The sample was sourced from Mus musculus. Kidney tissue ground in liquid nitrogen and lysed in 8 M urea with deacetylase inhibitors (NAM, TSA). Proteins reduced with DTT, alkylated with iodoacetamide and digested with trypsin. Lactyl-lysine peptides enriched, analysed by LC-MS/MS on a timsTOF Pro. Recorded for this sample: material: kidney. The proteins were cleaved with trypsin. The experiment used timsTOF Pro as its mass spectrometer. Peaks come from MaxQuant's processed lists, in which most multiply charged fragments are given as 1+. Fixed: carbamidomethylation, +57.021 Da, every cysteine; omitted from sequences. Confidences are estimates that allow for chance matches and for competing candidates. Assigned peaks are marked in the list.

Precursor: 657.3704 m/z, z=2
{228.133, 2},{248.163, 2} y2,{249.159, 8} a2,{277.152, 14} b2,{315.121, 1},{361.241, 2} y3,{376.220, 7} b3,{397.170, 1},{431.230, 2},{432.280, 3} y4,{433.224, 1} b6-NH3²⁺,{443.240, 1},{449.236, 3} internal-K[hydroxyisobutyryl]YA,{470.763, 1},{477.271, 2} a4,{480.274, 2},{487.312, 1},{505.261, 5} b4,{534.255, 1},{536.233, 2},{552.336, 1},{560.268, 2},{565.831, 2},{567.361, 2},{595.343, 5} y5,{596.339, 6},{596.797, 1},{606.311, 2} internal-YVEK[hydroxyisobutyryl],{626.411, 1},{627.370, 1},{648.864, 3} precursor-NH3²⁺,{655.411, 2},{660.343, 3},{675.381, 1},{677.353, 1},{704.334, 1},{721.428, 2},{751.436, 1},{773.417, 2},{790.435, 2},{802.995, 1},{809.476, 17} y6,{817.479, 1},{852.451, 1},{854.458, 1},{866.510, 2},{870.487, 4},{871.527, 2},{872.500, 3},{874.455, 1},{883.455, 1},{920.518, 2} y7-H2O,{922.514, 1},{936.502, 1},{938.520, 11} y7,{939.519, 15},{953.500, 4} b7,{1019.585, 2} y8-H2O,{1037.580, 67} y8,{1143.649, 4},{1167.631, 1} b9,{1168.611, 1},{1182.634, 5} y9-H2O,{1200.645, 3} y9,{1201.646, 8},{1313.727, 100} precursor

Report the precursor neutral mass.
From (m/z − 1.00728) × 2 we get 1312.726 Da.

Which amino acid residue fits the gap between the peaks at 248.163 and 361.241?
The step is 113.078; leucine or isoleucine (L/I) has residue mass 113.084 and matches it.

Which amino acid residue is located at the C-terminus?
Lysine [K].

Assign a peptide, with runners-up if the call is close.
LYVEK[hydroxyisobutyryl]YALTK (prob. 90%)

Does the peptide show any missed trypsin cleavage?
None.